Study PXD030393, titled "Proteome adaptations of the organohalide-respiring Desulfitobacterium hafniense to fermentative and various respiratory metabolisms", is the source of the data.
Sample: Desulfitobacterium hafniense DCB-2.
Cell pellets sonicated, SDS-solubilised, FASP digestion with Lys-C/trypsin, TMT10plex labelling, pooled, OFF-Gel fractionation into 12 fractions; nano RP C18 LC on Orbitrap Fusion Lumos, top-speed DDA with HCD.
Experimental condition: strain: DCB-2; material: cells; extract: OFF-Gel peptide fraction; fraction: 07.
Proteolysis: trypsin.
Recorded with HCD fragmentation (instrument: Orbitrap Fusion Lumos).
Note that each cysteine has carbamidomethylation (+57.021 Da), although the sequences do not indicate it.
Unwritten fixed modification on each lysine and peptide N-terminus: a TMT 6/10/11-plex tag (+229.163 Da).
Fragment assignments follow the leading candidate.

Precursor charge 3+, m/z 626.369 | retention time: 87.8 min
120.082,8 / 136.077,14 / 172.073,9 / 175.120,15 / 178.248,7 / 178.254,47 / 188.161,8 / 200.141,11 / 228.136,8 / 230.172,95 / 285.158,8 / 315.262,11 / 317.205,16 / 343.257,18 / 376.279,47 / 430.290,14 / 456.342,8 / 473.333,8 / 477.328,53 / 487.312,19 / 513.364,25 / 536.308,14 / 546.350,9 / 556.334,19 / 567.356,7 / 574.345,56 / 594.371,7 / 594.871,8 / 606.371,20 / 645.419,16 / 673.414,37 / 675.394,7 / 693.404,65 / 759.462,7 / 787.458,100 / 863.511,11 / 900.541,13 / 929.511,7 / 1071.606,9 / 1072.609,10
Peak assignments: 376.279 [y1 +K] | 477.328 [y2 +T] | 606.371 [y3 +E] | 693.404 [y4 +S] | 863.511 [y6 +GL] | 317.205 [b1 +S] | 430.290 [b2 +I] | 487.312 [b3 +G] | 574.345 [b4 +S] | 673.414 [b5 +V] | 787.458 [b6 +N] | 900.541 [b7 +I] | 1071.606 [b9 +NG] | 675.394 [y4-H2O] | 556.334 [b4-H2O] | 546.350 [a4] | 645.419 [a5] | 759.462 [a6] | 172.073 [int. NG] | 200.141 [int. NI-CO] | 228.136 [int. NI] | 285.158 [int. ING] | 230.172 [tag ion] | 1072.609 [b9 13C]
Matches:
#1 SIGSVNINGLSETK, firm, 99%
Modified residues: only the fixed ones
Chemical formula: C75[13C]8H143N19[15N]2O27
Cleavages seen: 13 of 13
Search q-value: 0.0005
Protein: YbbR family protein (Dhaf_0833, B8FX10)